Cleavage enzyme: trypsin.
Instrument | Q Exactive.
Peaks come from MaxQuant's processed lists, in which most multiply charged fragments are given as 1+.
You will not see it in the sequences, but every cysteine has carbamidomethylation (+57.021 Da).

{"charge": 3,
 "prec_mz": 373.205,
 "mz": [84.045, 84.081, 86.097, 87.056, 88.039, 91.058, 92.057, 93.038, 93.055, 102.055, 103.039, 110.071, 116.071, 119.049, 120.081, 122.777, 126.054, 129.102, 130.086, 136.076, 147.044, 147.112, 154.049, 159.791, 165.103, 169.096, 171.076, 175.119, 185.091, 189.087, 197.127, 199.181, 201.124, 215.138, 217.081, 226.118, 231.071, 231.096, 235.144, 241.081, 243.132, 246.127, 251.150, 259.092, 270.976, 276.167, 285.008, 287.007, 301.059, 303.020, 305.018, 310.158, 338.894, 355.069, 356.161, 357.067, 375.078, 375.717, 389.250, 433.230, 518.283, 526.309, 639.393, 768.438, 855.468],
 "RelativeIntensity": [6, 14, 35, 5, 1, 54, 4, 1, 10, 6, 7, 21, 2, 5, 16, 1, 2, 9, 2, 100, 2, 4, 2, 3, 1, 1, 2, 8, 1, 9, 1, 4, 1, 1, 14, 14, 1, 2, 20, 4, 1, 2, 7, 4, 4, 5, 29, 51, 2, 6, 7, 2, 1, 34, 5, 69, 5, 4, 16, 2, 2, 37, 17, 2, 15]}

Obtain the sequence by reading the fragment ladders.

The precursor at m/z 373.205, charge 3+, has a neutral mass of 1116.593 Da.

With water plus a proton (19.018) as the starting point, the y ladder from the C-terminus reads:
y1 175.119: +156.101 = R
y2 276.167: +101.048 = T
y3 389.250: +113.083 = L/I
y4 526.309: +137.059 = H
y5 639.393: +113.084 = L/I
y6 768.438: +129.045 = E
y7 855.468: +87.030 = S
Step from the final y ion to the whole peptide (MH+): 262.13 = a gap consistent with V + Y

Sequence with mass gaps: {262.13}SELHLTR. Mass does not tell L from I, so L stands for either.

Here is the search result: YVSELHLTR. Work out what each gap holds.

262.13 = YV (calculated 262.132)
Calculated mass 1116.593 Da; observed 1116.593 Da.

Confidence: 99%
Assignments: 175.119 = y1+ +R, 276.167 = y2+ +T, 389.250 = y3+ +L, 526.309 = y4+ +H, 639.393 = y5+ +L, 768.438 = y6+ +E, 855.468 = y7+ +S, 375.717 = y6-H2O++, 235.144 = a2+, 84.045 = immonium E-H2O, 86.097 = immonium L/I, 102.055 = immonium E, 110.071 = immonium H, 136.076 = immonium Y